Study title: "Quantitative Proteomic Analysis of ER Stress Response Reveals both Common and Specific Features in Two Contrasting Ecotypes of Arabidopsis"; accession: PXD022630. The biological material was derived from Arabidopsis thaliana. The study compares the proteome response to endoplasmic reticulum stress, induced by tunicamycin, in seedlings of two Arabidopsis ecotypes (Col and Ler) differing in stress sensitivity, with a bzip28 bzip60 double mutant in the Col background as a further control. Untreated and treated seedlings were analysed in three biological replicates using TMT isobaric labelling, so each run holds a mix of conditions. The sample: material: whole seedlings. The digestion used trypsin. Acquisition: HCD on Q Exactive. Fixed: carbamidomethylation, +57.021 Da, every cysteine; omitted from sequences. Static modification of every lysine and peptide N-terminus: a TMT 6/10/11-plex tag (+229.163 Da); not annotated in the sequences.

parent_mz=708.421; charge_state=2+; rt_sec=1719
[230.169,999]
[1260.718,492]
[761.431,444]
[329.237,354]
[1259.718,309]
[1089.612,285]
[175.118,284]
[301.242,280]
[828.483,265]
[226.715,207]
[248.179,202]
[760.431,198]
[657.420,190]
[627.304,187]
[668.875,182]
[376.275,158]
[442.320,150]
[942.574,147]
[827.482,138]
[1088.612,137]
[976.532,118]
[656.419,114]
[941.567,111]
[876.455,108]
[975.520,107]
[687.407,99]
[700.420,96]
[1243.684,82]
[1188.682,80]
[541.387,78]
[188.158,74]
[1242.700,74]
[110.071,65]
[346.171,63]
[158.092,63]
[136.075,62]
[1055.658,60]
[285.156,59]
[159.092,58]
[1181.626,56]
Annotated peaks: y1 +R 175.118; y7 760.431; b1 +V 329.237; b2 +L 442.320; b3 +V 541.387; b4 +D 656.419; b6 +GN 827.482; y1-NH3 158.092; y3-NH3 346.171; a1 301.242; int(GNL) 285.156; whole tag 230.169
Putative peptide: VLVDGNLITSR (confident)
Modified residues: only the fixed ones; Bonds covered: 6 of 10